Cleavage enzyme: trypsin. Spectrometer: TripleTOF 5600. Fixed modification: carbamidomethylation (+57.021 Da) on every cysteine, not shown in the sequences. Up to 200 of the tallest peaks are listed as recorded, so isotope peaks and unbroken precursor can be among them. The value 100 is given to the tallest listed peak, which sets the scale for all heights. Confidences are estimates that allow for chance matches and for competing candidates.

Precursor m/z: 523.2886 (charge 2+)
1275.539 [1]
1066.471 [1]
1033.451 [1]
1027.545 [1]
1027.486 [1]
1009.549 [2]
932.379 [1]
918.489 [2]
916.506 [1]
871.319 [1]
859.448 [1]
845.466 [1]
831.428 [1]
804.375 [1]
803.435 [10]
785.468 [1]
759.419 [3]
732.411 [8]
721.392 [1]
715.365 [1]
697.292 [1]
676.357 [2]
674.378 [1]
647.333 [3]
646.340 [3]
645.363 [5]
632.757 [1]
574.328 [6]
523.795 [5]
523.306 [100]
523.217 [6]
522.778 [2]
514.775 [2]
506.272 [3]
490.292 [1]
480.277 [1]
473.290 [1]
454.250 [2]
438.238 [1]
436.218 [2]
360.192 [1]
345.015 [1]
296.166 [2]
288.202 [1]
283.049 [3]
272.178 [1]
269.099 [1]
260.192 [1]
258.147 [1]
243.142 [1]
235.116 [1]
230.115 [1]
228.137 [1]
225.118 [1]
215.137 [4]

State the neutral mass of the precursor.
1044.563 Da = 2 × (m/z − 1.00728).

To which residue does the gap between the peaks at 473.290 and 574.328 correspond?
Difference 101.038, in line with threonine (T) (residue mass 101.048).

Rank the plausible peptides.
ELASATNALR - probable

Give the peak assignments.
288.202 -> y2, 473.290 -> y4, 574.328 -> y5, 645.363 -> y6, 732.411 -> y7, 803.435 -> y8, 916.506 -> y9, 715.365 -> y7-NH3, 296.166 -> b3-H2O, 215.137 -> a2, 514.775 -> p-NH3^2, 230.115 -> int ASA